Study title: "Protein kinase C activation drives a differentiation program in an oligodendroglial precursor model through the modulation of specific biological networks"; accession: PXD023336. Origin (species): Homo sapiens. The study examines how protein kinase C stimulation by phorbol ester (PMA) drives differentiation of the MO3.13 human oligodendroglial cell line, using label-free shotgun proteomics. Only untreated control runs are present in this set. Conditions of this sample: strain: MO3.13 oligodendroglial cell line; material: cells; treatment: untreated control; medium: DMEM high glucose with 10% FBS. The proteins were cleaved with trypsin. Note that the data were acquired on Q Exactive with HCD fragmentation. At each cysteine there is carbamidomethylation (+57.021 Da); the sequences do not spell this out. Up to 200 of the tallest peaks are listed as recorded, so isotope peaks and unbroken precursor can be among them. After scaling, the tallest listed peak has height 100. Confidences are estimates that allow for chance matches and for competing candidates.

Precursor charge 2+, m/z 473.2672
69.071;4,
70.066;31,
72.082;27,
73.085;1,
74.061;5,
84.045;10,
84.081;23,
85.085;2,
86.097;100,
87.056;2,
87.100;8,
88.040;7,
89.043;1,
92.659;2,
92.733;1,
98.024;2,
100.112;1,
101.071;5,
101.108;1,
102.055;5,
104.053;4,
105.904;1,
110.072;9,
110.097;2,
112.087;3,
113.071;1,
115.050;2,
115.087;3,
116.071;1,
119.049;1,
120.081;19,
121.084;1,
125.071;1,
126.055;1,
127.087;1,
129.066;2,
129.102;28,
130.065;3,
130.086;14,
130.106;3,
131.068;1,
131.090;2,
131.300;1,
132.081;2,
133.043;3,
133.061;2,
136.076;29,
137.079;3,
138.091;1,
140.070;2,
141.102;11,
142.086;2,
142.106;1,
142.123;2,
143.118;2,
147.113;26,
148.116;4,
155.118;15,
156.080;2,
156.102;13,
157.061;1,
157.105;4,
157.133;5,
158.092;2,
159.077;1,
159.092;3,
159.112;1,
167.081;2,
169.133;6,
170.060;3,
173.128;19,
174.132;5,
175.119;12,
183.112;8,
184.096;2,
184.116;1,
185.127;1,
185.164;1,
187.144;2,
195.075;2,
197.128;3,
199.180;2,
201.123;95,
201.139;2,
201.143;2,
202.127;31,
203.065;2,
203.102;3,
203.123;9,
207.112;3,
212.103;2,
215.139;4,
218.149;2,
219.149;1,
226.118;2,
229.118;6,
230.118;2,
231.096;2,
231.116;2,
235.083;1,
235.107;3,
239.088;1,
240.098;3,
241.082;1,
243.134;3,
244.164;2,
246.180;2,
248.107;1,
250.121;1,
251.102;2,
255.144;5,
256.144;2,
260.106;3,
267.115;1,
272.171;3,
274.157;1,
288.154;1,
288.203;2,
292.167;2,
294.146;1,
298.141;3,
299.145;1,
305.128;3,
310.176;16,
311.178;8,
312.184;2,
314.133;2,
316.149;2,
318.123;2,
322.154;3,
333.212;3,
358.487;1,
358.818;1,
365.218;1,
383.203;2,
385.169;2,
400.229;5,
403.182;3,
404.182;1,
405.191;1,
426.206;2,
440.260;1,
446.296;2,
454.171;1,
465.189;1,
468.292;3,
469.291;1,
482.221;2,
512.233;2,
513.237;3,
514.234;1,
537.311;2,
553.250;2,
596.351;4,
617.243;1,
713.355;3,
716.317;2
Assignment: SISDIPVSK
Estimated probability: 0.75
Other possibilities: other, 0.25
Measured neutral mass: 944.520 Da
Fragment ions: 147.113 is y(1), 333.212 is y(3), 201.123 is b(2), 288.154 is b(3), 403.182 is b(4), 129.102 is y(1)-18, 130.086 is y(1)-17, 183.112 is b(2)-18, 385.169 is b(4)-18, 173.128 is a(2), 169.133 is internal PV-28, 197.128 is internal PV, 203.065 is internal SD, 229.118 is internal DI, 298.141 is internal ISD-18, 316.149 is internal ISD, 70.066 is imm(P), 72.082 is imm(V), 84.081 is imm(K-17), 86.097 is imm(L/I), 88.040 is imm(D), 101.108 is imm(K), 73.085 is imm(V)+i, 85.085 is imm(K-17)+i, 87.100 is imm(L/I)+i, 89.043 is imm(D)+i, 130.106 is y(1)-18+i, 131.090 is y(1)-17+i, 148.116 is y(1)+i, 174.132 is a(2)+i, 184.116 is b(2)-18+i, 202.127 is b(2)+i, 404.182 is b(4)+i